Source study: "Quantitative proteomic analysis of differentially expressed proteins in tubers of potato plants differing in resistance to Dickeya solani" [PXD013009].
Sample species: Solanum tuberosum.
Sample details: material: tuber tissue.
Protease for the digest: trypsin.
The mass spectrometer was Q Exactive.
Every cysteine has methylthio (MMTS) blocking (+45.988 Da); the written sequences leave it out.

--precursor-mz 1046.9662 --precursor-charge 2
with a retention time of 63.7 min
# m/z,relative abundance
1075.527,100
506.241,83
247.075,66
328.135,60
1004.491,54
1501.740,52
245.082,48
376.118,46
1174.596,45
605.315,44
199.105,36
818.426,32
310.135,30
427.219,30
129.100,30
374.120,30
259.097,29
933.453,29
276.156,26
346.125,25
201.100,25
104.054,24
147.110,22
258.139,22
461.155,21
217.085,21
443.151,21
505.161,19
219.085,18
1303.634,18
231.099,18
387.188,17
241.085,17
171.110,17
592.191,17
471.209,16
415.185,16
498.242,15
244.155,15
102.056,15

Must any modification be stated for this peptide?
No, none to report.

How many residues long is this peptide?
It contains 19 residues.

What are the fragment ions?
276.16,y2
506.24,y4
605.32,y5
818.43,y7
933.45,y8
1004.49,y9
1075.53,y10
1174.60,y11
1303.63,y12
1501.74,y14
247.08,b2
376.12,b3
505.16,b4
592.19,b5
387.19,y3-H2O
231.10,internal TE
346.13,internal EES
374.12,internal DEE
415.19,internal ESPT
427.22,internal PTEV
461.16,internal DEES
102.06,Imm-E
104.05,Imm-M

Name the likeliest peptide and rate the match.
MDEESPTEVAADNVVTEEK (99%)

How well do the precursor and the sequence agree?
We calculate m/z 1046.9650, so the error is +1.2 ppm.

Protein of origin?
GRIP and coiled-coil domain-containing protein (LOC102604558, M1BJX6), residues 564 to 582.

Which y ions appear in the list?
y2, y4, y5, y7, y8, y9, y10, y11, y12 and y14.